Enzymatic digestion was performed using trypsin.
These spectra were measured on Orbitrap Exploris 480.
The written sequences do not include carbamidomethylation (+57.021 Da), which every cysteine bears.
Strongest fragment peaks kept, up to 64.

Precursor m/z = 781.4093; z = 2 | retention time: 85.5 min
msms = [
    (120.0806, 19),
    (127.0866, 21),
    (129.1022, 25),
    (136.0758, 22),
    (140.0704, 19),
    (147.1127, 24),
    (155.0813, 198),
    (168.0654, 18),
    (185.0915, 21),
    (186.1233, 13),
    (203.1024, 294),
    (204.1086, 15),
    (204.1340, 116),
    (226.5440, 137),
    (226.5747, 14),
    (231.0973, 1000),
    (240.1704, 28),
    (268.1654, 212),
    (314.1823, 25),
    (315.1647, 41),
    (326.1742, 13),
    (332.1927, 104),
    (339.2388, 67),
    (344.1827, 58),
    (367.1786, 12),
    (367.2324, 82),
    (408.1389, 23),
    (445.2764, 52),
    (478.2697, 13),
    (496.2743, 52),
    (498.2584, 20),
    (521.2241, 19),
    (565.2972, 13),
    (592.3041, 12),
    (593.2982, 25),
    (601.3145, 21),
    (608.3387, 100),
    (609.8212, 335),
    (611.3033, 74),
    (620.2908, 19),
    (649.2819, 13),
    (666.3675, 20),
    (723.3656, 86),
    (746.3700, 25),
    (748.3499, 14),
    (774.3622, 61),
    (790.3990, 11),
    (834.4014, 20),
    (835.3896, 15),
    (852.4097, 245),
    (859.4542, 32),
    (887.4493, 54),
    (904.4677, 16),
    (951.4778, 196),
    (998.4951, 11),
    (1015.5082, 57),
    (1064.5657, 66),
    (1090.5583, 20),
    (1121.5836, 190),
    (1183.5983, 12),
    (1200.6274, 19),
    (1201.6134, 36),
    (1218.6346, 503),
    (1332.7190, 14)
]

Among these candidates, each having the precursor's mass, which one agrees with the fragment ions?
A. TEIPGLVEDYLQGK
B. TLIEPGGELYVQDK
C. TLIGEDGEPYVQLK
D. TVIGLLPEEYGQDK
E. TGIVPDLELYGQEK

Candidate A, TEIPGLVEDYLQGK. Matched b and y ions stand at 16 for A, 2 for B, 1 for C, 1 for D and 1 for E.

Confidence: secure, 99%
Peak annotations: {"127.09": "internal-PG-CO", "129.10": "y1-H2O", "136.08": "immonium Y", "147.11": "y1", "155.08": "internal-PG", "186.12": "y2-H2O", "203.10": "a2", "204.13": "y2", "231.10": "b2", "268.17": "internal-IPG", "314.18": "y3-H2O", "315.16": "y3-NH3", "326.17": "b3-H2O", "332.19": "y3", "344.18": "b3", "367.23": "internal-PGLV", "408.14": "internal-EDY", "445.28": "y4", "496.27": "internal-PGLVE", "498.26": "b5", "521.22": "internal-EDYL", "608.34": "y5", "609.82": "y11^2+", "611.30": "internal-PGLVED", "666.37": "y12^2+", "723.37": "y6", "834.40": "y7-H2O", "835.39": "y7-NH3", "852.41": "y7", "951.48": "y8", "1064.57": "y9", "1121.58": "y10", "1200.63": "y11-H2O", "1201.61": "y11-NH3", "1218.63": "y11"}